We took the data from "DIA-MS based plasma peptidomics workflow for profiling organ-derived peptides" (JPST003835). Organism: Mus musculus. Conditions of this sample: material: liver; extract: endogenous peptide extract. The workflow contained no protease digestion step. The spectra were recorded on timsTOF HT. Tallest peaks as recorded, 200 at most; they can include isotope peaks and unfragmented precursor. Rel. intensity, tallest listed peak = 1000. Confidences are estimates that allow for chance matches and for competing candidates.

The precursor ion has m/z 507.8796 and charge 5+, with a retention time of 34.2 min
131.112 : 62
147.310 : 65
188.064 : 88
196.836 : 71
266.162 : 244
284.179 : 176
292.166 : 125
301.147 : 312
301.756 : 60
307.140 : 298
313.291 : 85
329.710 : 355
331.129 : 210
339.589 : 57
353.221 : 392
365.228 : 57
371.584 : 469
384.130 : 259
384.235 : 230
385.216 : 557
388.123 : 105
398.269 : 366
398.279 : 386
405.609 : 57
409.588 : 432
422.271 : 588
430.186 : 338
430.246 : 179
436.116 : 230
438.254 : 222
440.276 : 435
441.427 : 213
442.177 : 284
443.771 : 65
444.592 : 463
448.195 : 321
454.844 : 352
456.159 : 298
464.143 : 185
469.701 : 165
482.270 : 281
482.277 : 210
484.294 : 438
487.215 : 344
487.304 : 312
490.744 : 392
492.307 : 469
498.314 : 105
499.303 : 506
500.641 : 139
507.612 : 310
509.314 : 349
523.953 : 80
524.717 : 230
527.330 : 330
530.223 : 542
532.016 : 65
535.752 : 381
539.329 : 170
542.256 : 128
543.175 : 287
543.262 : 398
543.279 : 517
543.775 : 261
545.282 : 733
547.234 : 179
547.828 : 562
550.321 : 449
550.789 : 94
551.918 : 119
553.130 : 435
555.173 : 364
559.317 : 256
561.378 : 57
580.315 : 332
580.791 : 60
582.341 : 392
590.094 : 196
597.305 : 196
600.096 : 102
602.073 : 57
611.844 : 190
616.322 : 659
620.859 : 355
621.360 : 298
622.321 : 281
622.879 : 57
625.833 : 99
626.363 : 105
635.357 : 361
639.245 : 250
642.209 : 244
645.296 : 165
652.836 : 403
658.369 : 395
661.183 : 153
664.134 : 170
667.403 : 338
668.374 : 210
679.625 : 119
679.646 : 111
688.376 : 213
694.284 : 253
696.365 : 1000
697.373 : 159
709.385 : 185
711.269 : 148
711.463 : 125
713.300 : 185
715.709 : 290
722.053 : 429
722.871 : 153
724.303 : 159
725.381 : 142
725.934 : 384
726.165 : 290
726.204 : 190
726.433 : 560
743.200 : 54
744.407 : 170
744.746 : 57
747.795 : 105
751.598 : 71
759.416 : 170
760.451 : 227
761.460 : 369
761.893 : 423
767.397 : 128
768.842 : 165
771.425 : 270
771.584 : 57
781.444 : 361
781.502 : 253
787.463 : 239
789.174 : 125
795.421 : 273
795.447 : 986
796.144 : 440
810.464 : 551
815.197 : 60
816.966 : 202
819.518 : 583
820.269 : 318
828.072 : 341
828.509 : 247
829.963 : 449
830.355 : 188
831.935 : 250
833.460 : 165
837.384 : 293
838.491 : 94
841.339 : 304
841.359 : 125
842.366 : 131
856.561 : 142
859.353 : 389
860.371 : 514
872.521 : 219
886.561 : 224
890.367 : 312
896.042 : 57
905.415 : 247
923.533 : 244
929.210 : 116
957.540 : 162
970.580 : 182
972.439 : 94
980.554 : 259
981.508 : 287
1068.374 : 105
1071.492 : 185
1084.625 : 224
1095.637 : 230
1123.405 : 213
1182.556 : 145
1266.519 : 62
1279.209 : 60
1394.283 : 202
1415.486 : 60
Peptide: IIFEEHTQSPIFLGKVVDPTHK - 90%
Chemical formula: C118H183N29O33
Cleavages seen: 11 of 21
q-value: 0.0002
Protein: Alpha-1-antitrypsin 1-1 (Serpina1a, P07758)
Location: 392-413
Taxon: Mus musculus
Measured neutral mass: 2534.362 Da
Order not fixed by the main ion series: I1-E5, H6-T7, Q8-S9, P10-I11, F12-L13, T20-K22
Labelled peaks: 266.162: y2-18; 385.216: y3; 482.270: y4; 484.294: y13^3; 490.744: b8-18^2; 543.262: b9^2; 597.305: y5; 611.844: y11-18^2; 620.859: y11^2; 621.360: y11^2 13C; 635.357: y17^3; 696.365: y6; 697.373: y6 13C; 725.934: y13^2; 726.433: y13^2 13C; 760.451: y14-18^2; 795.447: y7; 833.460: y15^2; 923.533: y8; 980.554: y9